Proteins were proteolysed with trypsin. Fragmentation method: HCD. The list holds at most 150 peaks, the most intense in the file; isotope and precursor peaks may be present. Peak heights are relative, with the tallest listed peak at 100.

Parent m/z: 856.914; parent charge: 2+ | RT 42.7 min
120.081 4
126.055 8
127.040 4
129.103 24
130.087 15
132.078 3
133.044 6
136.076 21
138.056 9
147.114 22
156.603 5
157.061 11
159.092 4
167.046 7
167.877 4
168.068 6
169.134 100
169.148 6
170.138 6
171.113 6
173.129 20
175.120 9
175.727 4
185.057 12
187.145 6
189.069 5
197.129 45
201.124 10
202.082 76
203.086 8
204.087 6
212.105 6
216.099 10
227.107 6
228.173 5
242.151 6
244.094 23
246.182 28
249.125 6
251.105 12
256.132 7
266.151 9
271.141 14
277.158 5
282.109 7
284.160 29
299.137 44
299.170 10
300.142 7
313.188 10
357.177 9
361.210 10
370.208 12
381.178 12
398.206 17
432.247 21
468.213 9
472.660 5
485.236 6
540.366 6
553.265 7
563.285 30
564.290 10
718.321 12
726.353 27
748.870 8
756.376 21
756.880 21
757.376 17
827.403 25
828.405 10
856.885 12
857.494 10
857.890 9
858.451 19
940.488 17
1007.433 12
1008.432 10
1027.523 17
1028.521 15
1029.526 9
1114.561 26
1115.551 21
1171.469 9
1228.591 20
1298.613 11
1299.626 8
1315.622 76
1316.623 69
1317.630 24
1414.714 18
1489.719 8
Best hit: SNPVSNSSLTYMADVK
Certainty: 99%
Modifications: none; Molecular formula: C72H117N19O27S; Monoisotopic mass: 1711.8087 Da; Explained intensity: 74%; Bond coverage: 14 of 15; Observed mass: 1711.813 Da; Stretches of unproven order: S1-N2
Interpreted peaks: 129.103 y1-H2O | 130.087 y1-NH3 | 136.076 immonium Y | 147.114 y1 | 169.134 int(PV-CO) | 170.138 int(PV-CO) isotope | 173.129 int(SL-CO) | 185.057 b2-NH3 | 197.129 int(PV) | 201.124 int(SL) | 202.082 b2 | 203.086 int(MA) | 212.105 int(NP) | 228.173 y2-H2O | 246.182 y2 | 266.151 int(PVS-H2O) | 271.141 a3 | 282.109 b3-NH3 | 284.160 int(PVS) | 299.137 b3 | 300.142 b3 isotope | 361.210 y3 | 370.208 a4 | 381.178 b4-NH3 | 398.206 b4 | 432.247 y4 | 468.213 b5-NH3 | 485.236 b5 | 563.285 y5 | 564.290 y5 isotope | 726.353 y6 | 756.376 y14++ | 756.880 y14++ isotope | 757.376 y14++ 2nd isotope | 827.403 y7 | 828.405 y7 isotope | 940.488 y8 | 1027.523 y9 | 1028.521 y9 isotope | 1029.526 y9 2nd isotope | 1114.561 y10 | 1228.591 y11 | 1298.613 y12-NH3 | 1299.626 y12-NH3 isotope | 1315.622 y12 | 1316.623 y12 isotope | 1317.630 y12 2nd isotope | 1414.714 y13